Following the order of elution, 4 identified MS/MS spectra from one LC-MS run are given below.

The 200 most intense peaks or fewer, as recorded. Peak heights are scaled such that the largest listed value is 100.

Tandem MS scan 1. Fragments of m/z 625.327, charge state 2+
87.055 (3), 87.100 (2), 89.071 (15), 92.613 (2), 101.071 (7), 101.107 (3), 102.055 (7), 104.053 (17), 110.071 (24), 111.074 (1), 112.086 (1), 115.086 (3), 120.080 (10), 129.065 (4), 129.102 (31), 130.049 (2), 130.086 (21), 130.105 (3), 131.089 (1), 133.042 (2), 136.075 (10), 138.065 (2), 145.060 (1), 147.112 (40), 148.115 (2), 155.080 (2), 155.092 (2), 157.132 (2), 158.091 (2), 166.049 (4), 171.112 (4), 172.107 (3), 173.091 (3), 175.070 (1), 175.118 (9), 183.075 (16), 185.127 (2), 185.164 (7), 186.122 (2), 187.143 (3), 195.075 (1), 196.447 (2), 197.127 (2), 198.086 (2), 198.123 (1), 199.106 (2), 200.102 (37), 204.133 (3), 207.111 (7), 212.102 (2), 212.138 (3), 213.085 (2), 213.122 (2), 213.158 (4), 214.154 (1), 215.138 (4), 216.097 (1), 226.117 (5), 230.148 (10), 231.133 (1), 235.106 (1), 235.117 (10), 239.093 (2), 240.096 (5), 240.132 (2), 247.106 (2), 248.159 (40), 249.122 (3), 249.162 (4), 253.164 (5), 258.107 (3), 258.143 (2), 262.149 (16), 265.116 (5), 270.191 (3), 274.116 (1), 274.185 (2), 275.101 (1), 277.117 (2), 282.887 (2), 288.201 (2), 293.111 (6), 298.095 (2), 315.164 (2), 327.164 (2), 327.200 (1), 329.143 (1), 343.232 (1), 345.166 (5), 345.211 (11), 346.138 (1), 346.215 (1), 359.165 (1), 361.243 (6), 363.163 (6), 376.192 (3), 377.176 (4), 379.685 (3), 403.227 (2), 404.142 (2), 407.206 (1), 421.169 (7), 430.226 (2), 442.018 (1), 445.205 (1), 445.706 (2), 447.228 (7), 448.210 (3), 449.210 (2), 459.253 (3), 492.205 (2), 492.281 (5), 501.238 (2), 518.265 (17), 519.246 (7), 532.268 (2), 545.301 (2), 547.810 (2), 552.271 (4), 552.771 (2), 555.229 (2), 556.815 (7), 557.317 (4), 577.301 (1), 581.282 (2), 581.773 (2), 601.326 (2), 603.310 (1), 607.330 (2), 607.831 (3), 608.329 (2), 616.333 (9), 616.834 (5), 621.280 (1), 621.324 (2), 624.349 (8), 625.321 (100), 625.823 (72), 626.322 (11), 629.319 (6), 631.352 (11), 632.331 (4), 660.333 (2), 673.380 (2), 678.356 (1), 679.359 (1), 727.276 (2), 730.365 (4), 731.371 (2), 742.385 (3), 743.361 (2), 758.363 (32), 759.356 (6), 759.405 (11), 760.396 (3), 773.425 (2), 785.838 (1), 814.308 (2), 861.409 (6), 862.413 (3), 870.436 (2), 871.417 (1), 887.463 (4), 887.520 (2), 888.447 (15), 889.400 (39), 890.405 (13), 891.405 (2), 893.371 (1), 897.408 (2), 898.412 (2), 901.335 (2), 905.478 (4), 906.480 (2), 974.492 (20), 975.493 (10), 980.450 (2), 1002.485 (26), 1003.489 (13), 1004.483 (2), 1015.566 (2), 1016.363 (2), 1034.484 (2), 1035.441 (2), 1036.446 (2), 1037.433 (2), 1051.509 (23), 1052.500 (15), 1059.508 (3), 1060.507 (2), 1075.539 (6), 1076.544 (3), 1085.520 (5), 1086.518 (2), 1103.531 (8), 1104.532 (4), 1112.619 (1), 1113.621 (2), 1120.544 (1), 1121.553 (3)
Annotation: 147.112 -> y1 | 248.159 -> y2 | 361.243 -> y3 | 492.281 -> y4 | 621.324 -> y5 | 980.450 -> y8 | 270.191 -> b2 | 629.319 -> b5 | 315.164 -> b5^2+ | 758.363 -> b6 | 379.685 -> b6^2+ | 889.400 -> b7 | 445.205 -> b7^2+ | 1002.485 -> b8 | 1103.531 -> b9 | 552.271 -> b9^2+ | 129.102 -> y1-H2O | 130.086 -> y1-NH3 | 230.148 -> y2-H2O | 231.133 -> y2-NH3 | 343.232 -> y3-H2O | 603.310 -> y5-H2O | 253.164 -> b2-NH3 | 1085.520 -> b9-H2O | 601.326 -> a5 | 730.365 -> a6 | 861.409 -> a7 | 974.492 -> a8 | 1075.539 -> a9 | 625.321 -> parent^2+ | 101.107 -> K immonium | 102.055 -> E immonium | 104.053 -> M immonium | 112.086 -> R-NH3 immonium | 130.105 -> y1-H2O iso1 | 131.089 -> y1-NH3 iso1 | 148.115 -> y1 iso1 | 249.162 -> y2 iso1 | 552.771 -> b9^2+ iso1 | 625.823 -> parent^2+ iso1 | 626.322 -> parent^2+ iso2 | 731.371 -> a6 iso1 | 862.413 -> a7 iso1 | 890.405 -> b7 iso1 | 891.405 -> b7 iso2 | 975.493 -> a8 iso1 | 1003.489 -> b8 iso1 | 1076.544 -> a9 iso1 | 1086.518 -> b9-H2O iso1 | 1104.532 -> b9 iso1
Best candidate: LRETEEMLTK (99%)

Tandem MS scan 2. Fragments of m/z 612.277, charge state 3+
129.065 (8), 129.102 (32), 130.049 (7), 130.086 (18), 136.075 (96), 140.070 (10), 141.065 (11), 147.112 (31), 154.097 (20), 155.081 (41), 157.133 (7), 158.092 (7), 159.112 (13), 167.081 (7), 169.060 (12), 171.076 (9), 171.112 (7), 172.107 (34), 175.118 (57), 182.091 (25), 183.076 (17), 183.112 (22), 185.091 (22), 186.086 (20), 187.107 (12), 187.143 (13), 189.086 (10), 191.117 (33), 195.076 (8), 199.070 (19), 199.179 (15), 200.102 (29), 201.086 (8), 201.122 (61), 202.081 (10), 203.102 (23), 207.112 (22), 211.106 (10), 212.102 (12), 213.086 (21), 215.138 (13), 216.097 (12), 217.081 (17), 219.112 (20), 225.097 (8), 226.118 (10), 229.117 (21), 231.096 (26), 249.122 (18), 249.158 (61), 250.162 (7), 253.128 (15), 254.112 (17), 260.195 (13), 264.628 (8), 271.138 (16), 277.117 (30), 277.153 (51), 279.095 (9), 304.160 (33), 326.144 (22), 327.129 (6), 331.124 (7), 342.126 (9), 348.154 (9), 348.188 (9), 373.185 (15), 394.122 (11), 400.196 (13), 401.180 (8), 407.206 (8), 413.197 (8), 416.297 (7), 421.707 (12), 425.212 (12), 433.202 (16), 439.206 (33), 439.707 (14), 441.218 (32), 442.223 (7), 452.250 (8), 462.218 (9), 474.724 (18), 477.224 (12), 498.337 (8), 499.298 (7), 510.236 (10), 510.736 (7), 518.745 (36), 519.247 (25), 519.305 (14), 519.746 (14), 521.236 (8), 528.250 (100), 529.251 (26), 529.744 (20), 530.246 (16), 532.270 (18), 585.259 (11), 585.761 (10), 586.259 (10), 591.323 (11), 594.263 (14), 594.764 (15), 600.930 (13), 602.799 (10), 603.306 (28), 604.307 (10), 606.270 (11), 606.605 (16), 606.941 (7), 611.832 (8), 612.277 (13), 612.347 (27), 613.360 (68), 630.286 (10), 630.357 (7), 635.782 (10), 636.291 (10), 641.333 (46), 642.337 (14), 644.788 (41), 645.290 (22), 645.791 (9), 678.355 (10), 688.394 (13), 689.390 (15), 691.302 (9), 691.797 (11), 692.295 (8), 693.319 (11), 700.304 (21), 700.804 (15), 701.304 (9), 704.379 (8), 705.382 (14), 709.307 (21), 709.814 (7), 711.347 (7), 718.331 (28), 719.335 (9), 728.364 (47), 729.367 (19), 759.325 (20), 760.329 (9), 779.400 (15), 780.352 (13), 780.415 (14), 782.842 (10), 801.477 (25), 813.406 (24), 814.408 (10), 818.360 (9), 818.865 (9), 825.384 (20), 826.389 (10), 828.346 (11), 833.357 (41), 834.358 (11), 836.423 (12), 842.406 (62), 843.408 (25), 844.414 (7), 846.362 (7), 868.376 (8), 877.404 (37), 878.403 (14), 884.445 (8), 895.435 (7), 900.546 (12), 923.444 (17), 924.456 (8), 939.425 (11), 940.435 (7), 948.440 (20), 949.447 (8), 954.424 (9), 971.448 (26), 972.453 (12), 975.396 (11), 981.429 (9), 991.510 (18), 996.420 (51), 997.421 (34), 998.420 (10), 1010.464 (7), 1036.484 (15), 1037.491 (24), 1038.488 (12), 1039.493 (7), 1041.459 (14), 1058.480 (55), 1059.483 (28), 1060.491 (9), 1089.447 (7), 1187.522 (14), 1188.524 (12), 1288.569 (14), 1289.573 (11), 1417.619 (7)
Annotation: 175.118 -> y1 | 304.160 -> y2 | 441.218 -> y3 | 528.250 -> y4 | 264.628 -> y4^2+ | 641.333 -> y5 | 728.364 -> y6 | 842.406 -> y7 | 421.707 -> y7^2+ | 971.448 -> y8 | 1058.480 -> y9 | 529.744 -> y9^2+ | 1187.522 -> y10 | 594.263 -> y10^2+ | 1288.569 -> y11 | 644.788 -> y11^2+ | 1417.619 -> y12 | 709.307 -> y12^2+ | 782.842 -> y13^2+ | 818.360 -> y14^2+ | 200.102 -> b2 | 271.138 -> b3 | 158.092 -> y1-NH3 | 510.236 -> y4-H2O | 825.384 -> y7-NH3 | 413.197 -> y7-NH3^2+ | 954.424 -> y8-NH3 | 477.224 -> y8-H2O^2+ | 1041.459 -> y9-NH3 | 521.236 -> y9-NH3^2+ | 585.259 -> y10-H2O^2+ | 635.782 -> y11-H2O^2+ | 700.304 -> y12-H2O^2+ | 182.091 -> b2-H2O | 183.076 -> b2-NH3 | 253.128 -> b3-H2O | 254.112 -> b3-NH3 | 400.196 -> b4-H2O | 401.180 -> b4-NH3 | 630.286 -> b6-H2O | 759.325 -> b7-H2O | 846.362 -> b8-H2O | 975.396 -> b9-H2O | 1089.447 -> b10-H2O | 172.107 -> a2 | 606.270 -> parent-H2O^3+ | 606.605 -> parent-NH3^3+ | 612.277 -> parent^3+ | 331.124 -> int SEN | 348.154 -> int AFE | 425.212 -> int SLSH | 442.223 -> y3 iso1 | 529.251 -> y4 iso1 | 530.246 -> y9^2+ iso1 | 585.761 -> y10-H2O^2+ iso1 | 586.259 -> y10-H2O^2+ iso2 | 594.764 -> y10^2+ iso1 | 606.941 -> parent-NH3^3+ iso1 | 642.337 -> y5 iso1 | 645.290 -> y11^2+ iso1 | 645.791 -> y11^2+ iso2 | 700.804 -> y12-H2O^2+ iso1 | 701.304 -> y12-H2O^2+ iso2 | 709.814 -> y12^2+ iso1 | 729.367 -> y6 iso1 | 760.329 -> b7-H2O iso1 | 818.865 -> y14^2+ iso1 | 826.389 -> y7-NH3 iso1 | 843.408 -> y7 iso1 | 844.414 -> y7 iso2 | 972.453 -> y8 iso1 | 1059.483 -> y9 iso1 | 1060.491 -> y9 iso2 | 1188.524 -> y10 iso1 | 1289.573 -> y11 iso1
Best candidate: QAAFETESENSLSHER (99%)
Protein: Engulfment and cell motility 3 (ELMO3, A0A671UVL0)
Likely co-fragmented peptide: YLAPSGPSGTM[Oxidation]K, 2+, precursor 612.80. Ions: 147.112 -> y1 | 277.153 -> b2 | 348.188 -> b3 | 532.270 -> b5 | 693.319 -> y7 | 780.352 -> y8 | 877.404 -> y9 | 948.440 -> y10

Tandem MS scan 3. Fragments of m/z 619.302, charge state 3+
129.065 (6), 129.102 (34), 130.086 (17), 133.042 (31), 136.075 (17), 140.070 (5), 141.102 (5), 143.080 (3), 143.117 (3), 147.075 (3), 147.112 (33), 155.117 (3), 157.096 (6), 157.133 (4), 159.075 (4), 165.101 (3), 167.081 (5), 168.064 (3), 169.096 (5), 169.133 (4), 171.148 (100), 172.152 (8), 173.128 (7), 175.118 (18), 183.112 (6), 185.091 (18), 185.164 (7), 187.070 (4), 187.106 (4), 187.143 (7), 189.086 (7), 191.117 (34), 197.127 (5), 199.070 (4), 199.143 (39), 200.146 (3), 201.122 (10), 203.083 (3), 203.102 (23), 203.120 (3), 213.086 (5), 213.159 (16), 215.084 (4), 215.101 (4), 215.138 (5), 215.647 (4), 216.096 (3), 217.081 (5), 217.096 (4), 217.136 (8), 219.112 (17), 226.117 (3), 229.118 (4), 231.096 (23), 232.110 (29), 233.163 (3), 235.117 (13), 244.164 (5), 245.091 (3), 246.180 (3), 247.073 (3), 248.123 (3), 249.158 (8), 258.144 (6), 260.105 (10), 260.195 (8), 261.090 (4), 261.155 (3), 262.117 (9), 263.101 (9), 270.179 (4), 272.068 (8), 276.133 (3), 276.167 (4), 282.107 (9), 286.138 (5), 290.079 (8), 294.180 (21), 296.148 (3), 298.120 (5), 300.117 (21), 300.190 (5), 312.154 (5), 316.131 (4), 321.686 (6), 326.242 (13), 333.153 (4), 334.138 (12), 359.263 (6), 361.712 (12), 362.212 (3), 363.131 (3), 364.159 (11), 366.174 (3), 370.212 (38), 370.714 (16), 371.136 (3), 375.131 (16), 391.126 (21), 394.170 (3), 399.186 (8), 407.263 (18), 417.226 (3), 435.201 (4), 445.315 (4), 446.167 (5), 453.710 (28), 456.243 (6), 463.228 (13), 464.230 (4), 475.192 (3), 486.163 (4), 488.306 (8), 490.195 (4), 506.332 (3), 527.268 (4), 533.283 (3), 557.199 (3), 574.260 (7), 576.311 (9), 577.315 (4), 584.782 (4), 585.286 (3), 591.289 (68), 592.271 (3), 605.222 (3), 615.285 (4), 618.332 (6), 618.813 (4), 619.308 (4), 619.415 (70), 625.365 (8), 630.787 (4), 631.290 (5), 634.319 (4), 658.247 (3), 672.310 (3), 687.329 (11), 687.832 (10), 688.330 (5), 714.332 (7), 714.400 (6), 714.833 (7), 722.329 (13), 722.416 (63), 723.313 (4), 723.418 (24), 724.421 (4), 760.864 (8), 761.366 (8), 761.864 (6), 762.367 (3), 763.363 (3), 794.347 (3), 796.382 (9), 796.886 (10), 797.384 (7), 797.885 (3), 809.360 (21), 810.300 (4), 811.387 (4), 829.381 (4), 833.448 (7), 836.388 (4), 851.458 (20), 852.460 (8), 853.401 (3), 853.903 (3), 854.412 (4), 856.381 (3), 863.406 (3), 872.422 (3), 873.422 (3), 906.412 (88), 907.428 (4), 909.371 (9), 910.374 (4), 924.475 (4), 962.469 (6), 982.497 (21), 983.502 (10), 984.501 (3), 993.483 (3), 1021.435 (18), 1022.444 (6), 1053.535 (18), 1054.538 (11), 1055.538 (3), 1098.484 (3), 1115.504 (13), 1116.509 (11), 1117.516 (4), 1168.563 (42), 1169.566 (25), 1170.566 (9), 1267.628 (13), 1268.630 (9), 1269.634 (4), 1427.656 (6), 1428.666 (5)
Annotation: 147.112 -> y1 | 260.195 -> y2 | 359.263 -> y3 | 488.306 -> y4 | 625.365 -> y5 | 722.416 -> y6 | 361.712 -> y6^2+ | 851.458 -> y7 | 982.497 -> y8 | 1053.535 -> y9 | 527.268 -> y9^2+ | 1168.563 -> y10 | 584.782 -> y10^2+ | 1267.628 -> y11 | 634.319 -> y11^2+ | 1427.656 -> y12 | 714.332 -> y12^2+ | 829.381 -> y14^2+ | 199.143 -> b2 | 300.190 -> b3 | 129.102 -> y1-H2O | 130.086 -> y1-NH3 | 833.448 -> y7-H2O | 417.226 -> y7-H2O^2+ | 856.381 -> b8-H2O | 171.148 -> a2 | 286.138 -> int VDA | 364.159 -> int EPH | 366.174 -> int HEV | 375.131 -> int C[Carbamidomethyl]VD | 391.126 -> int TEC[Carbamidomethyl] | 446.167 -> int C[Carbamidomethyl]VDA | 463.228 -> int PHEV | 490.195 -> int VTEC[Carbamidomethyl] | 576.311 -> int PHEVI | 133.042 -> C(cam) immonium | 172.152 -> a2 iso1 | 200.146 -> b2 iso1 | 362.212 -> y6^2+ iso1 | 464.230 -> int PHEV iso1 | 577.315 -> int PHEVI iso1 | 585.286 -> y10^2+ iso1 | 714.833 -> y12^2+ iso1 | 723.418 -> y6 iso1 | 724.421 -> y6 iso2 | 852.460 -> y7 iso1 | 983.502 -> y8 iso1 | 984.501 -> y8 iso2 | 1054.538 -> y9 iso1 | 1055.538 -> y9 iso2 | 1169.566 -> y10 iso1 | 1170.566 -> y10 iso2 | 1268.630 -> y11 iso1 | 1269.634 -> y11 iso2 | 1428.666 -> y12 iso1
Best candidate: VVTEC[Carbamidomethyl]VDAMEPHEVIK (99%)
Protein: 3'(2'),5'-bisphosphate nucleotidase 1 (BPNT1, A0A671XM87)
Likely co-fragmented peptide: AFDPSMPSTMR, 2+, precursor 620.28. Ions: 175.118 -> y1 | 219.112 -> b2 | 334.138 -> b3 | 591.289 -> y5 | 722.329 -> y6 | 809.360 -> y7 | 906.412 -> y8 | 1021.435 -> y9

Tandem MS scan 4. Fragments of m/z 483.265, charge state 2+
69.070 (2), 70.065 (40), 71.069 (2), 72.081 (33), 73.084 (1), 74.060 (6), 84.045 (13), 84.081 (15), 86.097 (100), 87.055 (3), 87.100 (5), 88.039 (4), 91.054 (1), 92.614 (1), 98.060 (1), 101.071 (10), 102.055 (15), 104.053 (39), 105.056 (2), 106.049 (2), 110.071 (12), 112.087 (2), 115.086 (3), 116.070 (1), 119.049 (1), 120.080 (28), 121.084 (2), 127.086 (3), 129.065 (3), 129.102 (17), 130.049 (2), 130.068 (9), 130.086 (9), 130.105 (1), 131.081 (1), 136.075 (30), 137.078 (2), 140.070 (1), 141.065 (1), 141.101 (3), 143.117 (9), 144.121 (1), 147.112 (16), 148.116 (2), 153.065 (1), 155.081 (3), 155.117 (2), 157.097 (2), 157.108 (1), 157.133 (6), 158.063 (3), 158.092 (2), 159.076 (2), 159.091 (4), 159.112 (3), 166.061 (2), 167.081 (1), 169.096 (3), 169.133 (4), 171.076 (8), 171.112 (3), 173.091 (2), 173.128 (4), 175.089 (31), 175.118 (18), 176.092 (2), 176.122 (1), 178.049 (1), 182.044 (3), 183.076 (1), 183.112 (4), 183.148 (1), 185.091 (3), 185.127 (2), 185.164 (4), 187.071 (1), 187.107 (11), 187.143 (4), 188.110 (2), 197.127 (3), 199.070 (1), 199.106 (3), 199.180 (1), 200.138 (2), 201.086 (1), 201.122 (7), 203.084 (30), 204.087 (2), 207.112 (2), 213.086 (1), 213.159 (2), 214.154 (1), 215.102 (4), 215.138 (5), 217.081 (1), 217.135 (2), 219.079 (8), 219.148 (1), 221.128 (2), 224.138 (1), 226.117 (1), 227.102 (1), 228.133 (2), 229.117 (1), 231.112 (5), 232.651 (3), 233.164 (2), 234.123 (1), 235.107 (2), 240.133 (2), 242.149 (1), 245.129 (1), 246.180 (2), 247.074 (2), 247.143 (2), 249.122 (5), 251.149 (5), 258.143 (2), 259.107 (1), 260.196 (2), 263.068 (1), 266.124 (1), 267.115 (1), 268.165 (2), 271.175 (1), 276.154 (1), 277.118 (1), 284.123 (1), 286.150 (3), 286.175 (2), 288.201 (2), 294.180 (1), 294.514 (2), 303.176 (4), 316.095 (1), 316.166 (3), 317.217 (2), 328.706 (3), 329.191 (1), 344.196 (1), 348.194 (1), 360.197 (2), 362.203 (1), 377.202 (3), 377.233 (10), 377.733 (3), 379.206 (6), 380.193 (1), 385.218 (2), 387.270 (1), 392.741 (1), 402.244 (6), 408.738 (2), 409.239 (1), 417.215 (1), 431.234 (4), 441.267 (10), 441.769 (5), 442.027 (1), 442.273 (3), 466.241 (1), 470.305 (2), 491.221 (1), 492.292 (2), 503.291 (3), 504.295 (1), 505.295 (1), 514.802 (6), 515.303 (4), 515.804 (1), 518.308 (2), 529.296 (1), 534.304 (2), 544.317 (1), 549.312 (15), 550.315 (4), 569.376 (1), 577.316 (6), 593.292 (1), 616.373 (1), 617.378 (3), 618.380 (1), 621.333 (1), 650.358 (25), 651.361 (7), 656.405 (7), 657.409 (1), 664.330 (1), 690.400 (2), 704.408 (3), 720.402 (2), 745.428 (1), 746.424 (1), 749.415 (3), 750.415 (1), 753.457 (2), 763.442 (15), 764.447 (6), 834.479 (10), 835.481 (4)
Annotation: 175.118 -> y1 | 303.176 -> y2 | 402.244 -> y3 | 549.312 -> y4 | 650.358 -> y5 | 763.442 -> y6 | 834.479 -> y7 | 203.084 -> b2 | 316.166 -> b3 | 417.215 -> b4 | 157.108 -> y1-H2O | 158.092 -> y1-NH3 | 286.150 -> y2-NH3 | 385.218 -> y3-NH3 | 745.428 -> y6-H2O | 408.738 -> y7-H2O^2+ | 175.089 -> a2 | 157.133 -> int AL-CO | 185.127 -> int AL | 187.143 -> int LT-CO | 197.127 -> int LT-H2O | 200.138 -> int VQ-CO | 215.138 -> int LT | 219.148 -> int FV-CO | 221.128 -> int TF-CO | 228.133 -> int VQ | 231.112 -> int TF-H2O | 247.143 -> int FV | 249.122 -> int TF | 268.165 -> int ALT-H2O | 286.175 -> int ALT | 344.196 -> int LTF-H2O | 362.203 -> int LTF | 72.081 -> V immonium | 74.060 -> T immonium | 84.045 -> Q-NH3 immonium | 86.097 -> L/I immonium | 101.071 -> Q immonium | 104.053 -> M immonium | 112.087 -> R-NH3 immonium | 120.080 -> F immonium | 73.084 -> V immonium iso1 | 87.100 -> L/I immonium iso1 | 105.056 -> M immonium iso1 | 121.084 -> F immonium iso1 | 176.092 -> a2 iso1 | 176.122 -> y1 iso1 | 204.087 -> b2 iso1 | 409.239 -> y7-H2O^2+ iso1 | 550.315 -> y4 iso1 | 651.361 -> y5 iso1 | 764.447 -> y6 iso1 | 835.481 -> y7 iso1
Best candidate: MALTFVQR (99%)
Protein: COP9 signalosome complex subunit 1 (GPS1, A0A671VGP9)

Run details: The analysed material came from Sparus aurata. Sample details: material: skin mucus; treatment: hypoxia. Protease: trypsin. For these measurements the instrument was Q Exactive.